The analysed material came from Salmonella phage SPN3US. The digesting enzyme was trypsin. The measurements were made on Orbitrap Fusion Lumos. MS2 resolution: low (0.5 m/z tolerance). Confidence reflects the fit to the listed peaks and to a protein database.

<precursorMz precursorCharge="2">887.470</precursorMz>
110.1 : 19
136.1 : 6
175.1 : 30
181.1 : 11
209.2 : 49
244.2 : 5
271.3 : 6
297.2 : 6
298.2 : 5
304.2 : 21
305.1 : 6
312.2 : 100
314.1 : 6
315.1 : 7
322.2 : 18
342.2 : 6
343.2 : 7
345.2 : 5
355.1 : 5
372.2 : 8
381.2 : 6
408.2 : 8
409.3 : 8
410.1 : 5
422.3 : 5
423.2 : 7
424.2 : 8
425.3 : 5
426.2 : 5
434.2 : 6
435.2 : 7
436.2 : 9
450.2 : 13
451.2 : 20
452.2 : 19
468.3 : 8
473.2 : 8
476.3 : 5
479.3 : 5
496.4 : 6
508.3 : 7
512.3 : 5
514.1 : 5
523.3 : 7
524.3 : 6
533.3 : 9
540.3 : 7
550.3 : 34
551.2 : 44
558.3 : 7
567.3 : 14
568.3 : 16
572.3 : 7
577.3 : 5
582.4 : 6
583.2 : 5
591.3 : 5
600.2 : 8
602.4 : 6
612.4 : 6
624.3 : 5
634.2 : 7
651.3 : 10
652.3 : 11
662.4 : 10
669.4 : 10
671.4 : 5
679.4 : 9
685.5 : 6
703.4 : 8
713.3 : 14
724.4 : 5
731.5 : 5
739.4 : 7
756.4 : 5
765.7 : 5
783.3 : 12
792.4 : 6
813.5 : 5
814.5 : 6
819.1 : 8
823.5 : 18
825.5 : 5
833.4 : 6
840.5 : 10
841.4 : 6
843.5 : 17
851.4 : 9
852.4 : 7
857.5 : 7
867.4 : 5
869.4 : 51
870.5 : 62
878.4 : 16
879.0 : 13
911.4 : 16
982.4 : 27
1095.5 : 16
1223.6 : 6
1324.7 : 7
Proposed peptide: HALQTQIAAHTEQVAR
Estimated probability: 99%
Elemental formula: C75H124N26O24
Calculated monoisotopic mass: 1772.9282 Da
Matched intensity: 34%
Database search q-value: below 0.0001
Measured neutral mass: 1772.925 Da
Order not shown by the fragments: V14-A15
Fragment annotation:
m/z 175.1: y(1)
m/z 181.1: a(2)
m/z 209.2: b(2)
m/z 304.2: b(3)-18
m/z 322.2: b(3)
m/z 345.2: y(3)
m/z 422.3: a(4)
m/z 450.2: b(4)
m/z 473.2: y(4)
m/z 523.3: a(5)
m/z 533.3: b(5)-18
m/z 551.2: b(5)
m/z 602.4: y(5)
m/z 612.4: y(11)^2
m/z 651.3: a(6)
m/z 662.4: b(6)-17
m/z 679.4: b(6)
m/z 703.4: y(6)
m/z 783.3: y(14)^2
m/z 792.4: b(7)
m/z 819.1: y(15)^2
m/z 840.5: y(7)
m/z 841.4: y(7)+i
m/z 878.4: prec-18^2
m/z 911.4: y(8)
m/z 982.4: y(9)
m/z 1095.5: y(10)
m/z 1223.6: y(11)
m/z 1324.7: y(12)